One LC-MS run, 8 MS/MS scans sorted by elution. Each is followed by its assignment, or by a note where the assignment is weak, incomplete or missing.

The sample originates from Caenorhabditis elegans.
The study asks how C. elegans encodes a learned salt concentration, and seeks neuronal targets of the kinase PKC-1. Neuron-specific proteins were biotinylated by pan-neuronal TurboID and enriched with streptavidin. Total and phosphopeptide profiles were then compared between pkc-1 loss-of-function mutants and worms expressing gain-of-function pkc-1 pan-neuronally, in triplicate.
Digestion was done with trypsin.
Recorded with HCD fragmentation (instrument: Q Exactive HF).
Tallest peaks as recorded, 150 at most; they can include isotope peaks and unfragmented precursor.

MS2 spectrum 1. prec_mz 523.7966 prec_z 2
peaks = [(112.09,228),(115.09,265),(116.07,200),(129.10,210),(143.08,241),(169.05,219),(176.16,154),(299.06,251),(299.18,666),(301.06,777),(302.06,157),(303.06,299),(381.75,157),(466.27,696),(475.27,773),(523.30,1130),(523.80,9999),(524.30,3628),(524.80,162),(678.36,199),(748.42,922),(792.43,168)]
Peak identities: 748.42 is y6, 299.18 is b3, 129.10 is y1-H2O, 523.80 is prec^2+, 112.09 is imm(R-NH3), 524.30 is prec^2+ 13C, 524.80 is prec^2+ 13C2
Leading candidate: RAARNSFPK
Certainty: 0.60
Alternatives: another sequence or form, probability 0.40

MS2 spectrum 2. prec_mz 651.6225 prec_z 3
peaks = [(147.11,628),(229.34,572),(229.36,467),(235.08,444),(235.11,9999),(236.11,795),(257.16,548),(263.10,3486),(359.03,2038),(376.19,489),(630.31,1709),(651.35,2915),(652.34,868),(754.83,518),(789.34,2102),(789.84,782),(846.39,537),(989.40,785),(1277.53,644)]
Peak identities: 147.11 is y1, 630.31 is y5, 989.40 is y8, 1277.53 is y10, 789.34 is y13^2+, 263.10 is b2, 376.19 is b3, 257.16 is y2-H2O, 235.11 is a2, 236.11 is a2 13C, 789.84 is y13^2+ 13C
Leading candidate: DFLATQC[Carbamidomethyl]KDDEPEEQK
Certainty: 0.90
Modifications: carbamidomethylation on C7; Source protein: START domain-containing protein (C29F5.1, Q18310)

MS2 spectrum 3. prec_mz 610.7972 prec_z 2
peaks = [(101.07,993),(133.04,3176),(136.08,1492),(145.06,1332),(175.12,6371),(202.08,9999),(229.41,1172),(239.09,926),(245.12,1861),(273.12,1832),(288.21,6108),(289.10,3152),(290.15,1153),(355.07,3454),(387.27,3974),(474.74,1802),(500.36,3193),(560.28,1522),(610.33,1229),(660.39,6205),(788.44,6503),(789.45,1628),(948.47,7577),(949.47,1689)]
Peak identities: 175.12 is y1, 288.21 is y2, 387.27 is y3, 500.36 is y4, 660.39 is y5, 788.44 is y6, 948.47 is y7, 474.74 is y7^2+, 145.06 is b2, 202.08 is b3, 273.12 is b4, 245.12 is a4, 289.10 is C[Carbamidomethyl]Q internal, 101.07 is imm(Q), 133.04 is imm(C(cam)), 789.45 is y6 13C, 949.47 is y7 13C
Leading candidate: SGGAC[Carbamidomethyl]QC[Carbamidomethyl]LVLR
Certainty: 0.99
Modifications: carbamidomethylation on C5 and carbamidomethylation on C7

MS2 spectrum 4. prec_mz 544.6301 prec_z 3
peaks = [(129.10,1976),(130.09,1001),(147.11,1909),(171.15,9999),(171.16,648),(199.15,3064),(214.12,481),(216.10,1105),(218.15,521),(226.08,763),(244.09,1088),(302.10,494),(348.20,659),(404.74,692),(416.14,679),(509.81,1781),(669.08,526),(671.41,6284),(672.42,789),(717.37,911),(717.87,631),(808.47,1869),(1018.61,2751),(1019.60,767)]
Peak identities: 147.11 is y1, 218.15 is y2, 671.41 is y7, 808.47 is y8, 404.74 is y8^2+, 1018.61 is y10, 509.81 is y10^2+, 717.37 is y14^2+, 199.15 is b2, 129.10 is y1-H2O, 130.09 is y1-NH3, 171.15 is a2, 216.10 is NE-CO internal, 226.08 is NE-H2O internal, 244.09 is NE internal, 302.10 is EGD internal, 348.20 is PIH internal, 416.14 is NEGD internal, 672.42 is y7 13C, 717.87 is y14^2+ 13C, 1019.60 is y10 13C
Leading candidate: VVNEGDPIHPGSVLAK
Certainty: 0.90
Modifications: none; Source protein: Acetyl-CoA carboxylase (pod-2, H2L0M0)

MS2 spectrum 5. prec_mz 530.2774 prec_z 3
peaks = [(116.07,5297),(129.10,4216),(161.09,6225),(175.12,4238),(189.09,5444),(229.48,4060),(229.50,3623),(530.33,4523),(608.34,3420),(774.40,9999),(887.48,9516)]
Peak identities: 175.12 is y1, 774.40 is y6, 887.48 is y7, 608.34 is y10^2+, 189.09 is b2, 161.09 is a2
Leading candidate: TSGQAEKLDEILER
Certainty: 0.90
Modifications: none; Source protein: Adenylate kinase (let-754, P34346)

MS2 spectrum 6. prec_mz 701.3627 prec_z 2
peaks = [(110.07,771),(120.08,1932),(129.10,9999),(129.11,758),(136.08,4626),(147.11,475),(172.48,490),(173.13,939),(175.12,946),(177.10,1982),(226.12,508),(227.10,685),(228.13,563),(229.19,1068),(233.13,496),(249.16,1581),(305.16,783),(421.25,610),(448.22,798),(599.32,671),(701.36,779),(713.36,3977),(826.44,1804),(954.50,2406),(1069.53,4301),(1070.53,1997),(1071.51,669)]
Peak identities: 175.12 is y1, 421.25 is y3, 713.36 is y5, 826.44 is y6, 954.50 is y7, 1069.53 is y8, 599.32 is y9^2+, 448.22 is b4, 305.16 is y2-NH3, 177.10 is a2, 701.36 is prec^2+, 120.08 is imm(F), 136.08 is imm(Y), 1070.53 is y8 13C
Leading candidate: GFKDQIYEVFR
Certainty: 0.99
Modifications: none

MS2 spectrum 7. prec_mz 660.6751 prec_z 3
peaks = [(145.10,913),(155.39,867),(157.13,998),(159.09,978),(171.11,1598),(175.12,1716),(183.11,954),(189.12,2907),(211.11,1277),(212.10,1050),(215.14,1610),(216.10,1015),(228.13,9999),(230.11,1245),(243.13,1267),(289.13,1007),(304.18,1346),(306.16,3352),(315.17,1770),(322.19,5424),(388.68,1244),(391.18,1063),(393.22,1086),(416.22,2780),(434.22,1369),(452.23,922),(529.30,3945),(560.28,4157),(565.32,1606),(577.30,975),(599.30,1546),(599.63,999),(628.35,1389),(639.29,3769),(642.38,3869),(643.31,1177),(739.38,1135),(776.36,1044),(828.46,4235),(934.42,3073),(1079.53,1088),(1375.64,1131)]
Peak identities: 175.12 is y1, 306.16 is y2, 639.29 is y5, 776.36 is y6, 388.68 is y6^2+, 934.42 is y8, 1375.64 is y12, 599.30 is y16^3+, 322.19 is b3, 393.22 is b4, 289.13 is y2-NH3, 304.18 is b3-H2O, 157.13 is a2
Leading candidate: ALHALVQEALGTHGFEMR
Certainty: 0.90
Modifications: none; Source protein: Probable delta-1-pyrroline-5-carboxylate synthase (alh-13, P54889)

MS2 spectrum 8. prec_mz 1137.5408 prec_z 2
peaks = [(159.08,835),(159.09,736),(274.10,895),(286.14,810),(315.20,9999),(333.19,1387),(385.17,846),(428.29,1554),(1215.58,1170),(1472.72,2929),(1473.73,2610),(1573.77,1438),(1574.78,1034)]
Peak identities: 315.20 is y3, 428.29 is y4, 1215.58 is y10, 1472.72 is y13, 1573.77 is y14, 286.14 is b3, 159.08 is SA internal, 274.10 is GES internal, 159.09 is imm(W), 1473.73 is y13 13C, 1574.78 is y14 13C
Leading candidate: IDGESAQTGSLEEDWDLLPAK
Certainty: 0.90
Modifications: none; Source protein: Calreticulin (crt-1, P27798)